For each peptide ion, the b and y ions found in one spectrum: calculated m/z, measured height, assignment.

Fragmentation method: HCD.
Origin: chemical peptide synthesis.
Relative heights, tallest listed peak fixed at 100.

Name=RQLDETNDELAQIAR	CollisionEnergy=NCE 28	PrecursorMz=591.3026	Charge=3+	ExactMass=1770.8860
M/Z	height %	Ion
175.119	9	y1
244.153	1	y4++
246.156	16	y2
279.672	2	y5++
285.167	4	b2
336.214	5	y6++
359.240	21	y3
372.188	2	b6++
398.251	13	b3
486.723	18	b8++
487.299	45	y4
513.278	18	b4
551.244	8	b9++
558.336	100	y5
607.786	4	b10++
642.321	28	b5
643.305	7	b11++
671.420	54	y6
743.368	17	b6
744.370	6	y13++
800.462	15	y7
857.411	15	b7
915.489	14	y8
972.438	21	b8
1029.532	2	y9
1101.481	40	b9
1214.565	5	b10
1285.602	2	b11

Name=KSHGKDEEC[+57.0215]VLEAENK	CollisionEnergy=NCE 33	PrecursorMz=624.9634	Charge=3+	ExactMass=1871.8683
M/Z	height %	Ion
147.113	13	y1
216.134	22	b2
261.156	52	y2
353.193	15	b3
390.198	10	y3
410.215	8	b4
456.215	24	b8++
461.235	52	y4
536.230	68	b9++
585.764	71	b10++
590.278	55	y5
642.306	32	b11++
703.362	100	y6
706.827	38	b12++
742.346	23	b13++
760.849	20	y13++
802.430	29	y7
806.867	17	b14++
829.378	38	y14++
872.894	45	y15++
911.422	11	b8
962.461	20	y8

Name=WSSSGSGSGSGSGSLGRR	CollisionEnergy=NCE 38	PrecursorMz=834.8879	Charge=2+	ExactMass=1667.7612
M/Z	height %	Ion
175.119	100	y1
274.119	43	b2
510.763	14	y11++
539.273	7	y12++
582.789	14	y13++
611.300	29	y14++
654.816	36	y15++
698.332	57	y16++
741.848	64	y17++
1221.593	14	y14

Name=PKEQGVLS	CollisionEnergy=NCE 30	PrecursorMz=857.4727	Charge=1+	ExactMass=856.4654
M/Z	height %	Ion
219.134	3	y2
226.155	33	b2
355.198	23	b3
375.224	2	y4
483.256	24	b4
503.282	11	y5
540.278	14	b5
632.325	6	y6
639.346	100	b6
752.430	88	b7
760.420	11	y7

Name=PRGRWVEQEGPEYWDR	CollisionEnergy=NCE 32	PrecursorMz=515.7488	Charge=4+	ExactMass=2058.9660
M/Z	height %	Ion
175.119	17	y1
238.616	2	y3++
254.161	2	b2
290.146	12	y2
320.148	4	y4++
376.719	3	b6++
380.197	3	b9+++
399.204	1	b10+++
433.196	11	y6++
441.241	14	b7++
476.225	38	y3
505.270	31	b8++
569.791	23	b9++
598.302	100	b10++
639.289	37	y4
646.828	2	b11++
711.350	35	b12++
768.331	11	y5
792.881	3	b13++
865.384	5	y6

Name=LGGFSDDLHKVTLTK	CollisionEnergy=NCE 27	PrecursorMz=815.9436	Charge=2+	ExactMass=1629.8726
M/Z	height %	Ion
147.113	28	y1
171.113	6	b2
228.134	23	b3
248.160	77	y2
361.245	30	y3
375.203	6	b4
462.292	66	y4
561.361	36	y5
577.262	34	b6
628.846	30	y11++
689.456	60	y6
702.380	26	y12++
730.891	100	y13++
742.891	68	b14++
759.402	94	y14++
805.373	6	b8
826.515	68	y7
939.599	38	y8
942.432	36	b9
1054.625	32	y9
1070.526	34	b10
1256.684	49	y11
1270.643	9	b12
1383.727	34	b13

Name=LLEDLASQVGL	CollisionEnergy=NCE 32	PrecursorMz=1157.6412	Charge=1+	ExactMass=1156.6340
M/Z	height %	Ion
227.175	33	b2
288.192	13	y3
356.218	12	b3
471.245	100	b4
503.282	6	y5
584.329	37	b5
655.366	62	b6
742.398	21	b7
870.457	30	b8
969.525	24	b9

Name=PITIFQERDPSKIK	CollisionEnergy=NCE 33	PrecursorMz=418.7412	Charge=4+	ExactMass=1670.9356
M/Z	height %	Ion
147.113	70	y1
211.144	71	b2
260.197	57	y2
286.692	79	y5++
312.192	100	b3
388.292	16	y3
416.563	1	y10+++
422.256	6	y7++
425.276	23	b4
475.324	51	y4
486.777	24	y8++
493.277	2	b8++
550.807	37	y9++
572.377	45	y5
599.317	1	b10++
624.341	58	y10++
680.883	10	y11++
731.407	9	y12++
1100.606	2	y9

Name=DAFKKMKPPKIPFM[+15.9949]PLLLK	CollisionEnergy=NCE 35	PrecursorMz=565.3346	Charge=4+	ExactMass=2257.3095
M/Z	height %	Ion
147.113	100	y1
187.071	32	b2
187.144	4	y3++
260.197	42	y2
292.213	21	y5++
334.140	9	b3
365.730	2	y6++
373.281	25	y3
425.236	58	b7++
428.921	9	b11+++
439.264	2	y7++
461.272	12	b12+++
470.624	32	y12+++
473.763	25	b8++
486.365	9	y4
487.791	30	y8++
510.295	21	b13+++
522.289	5	b9++
544.333	7	y9++
559.307	47	b14+++
583.418	93	y5
586.336	19	b10++
590.330	14	b5
591.658	14	b15+++
599.701	4	y15+++
629.353	9	b16+++
642.400	7	y16+++
642.878	21	b11++
656.907	16	y11++
691.422	14	y17+++
705.433	46	y12++
721.370	18	b6
730.453	11	y6
764.939	11	b13++
769.481	4	y13++
838.457	14	b14++
849.465	9	b7
877.522	4	y7
943.525	4	b16++
974.574	19	y8
1087.658	5	y9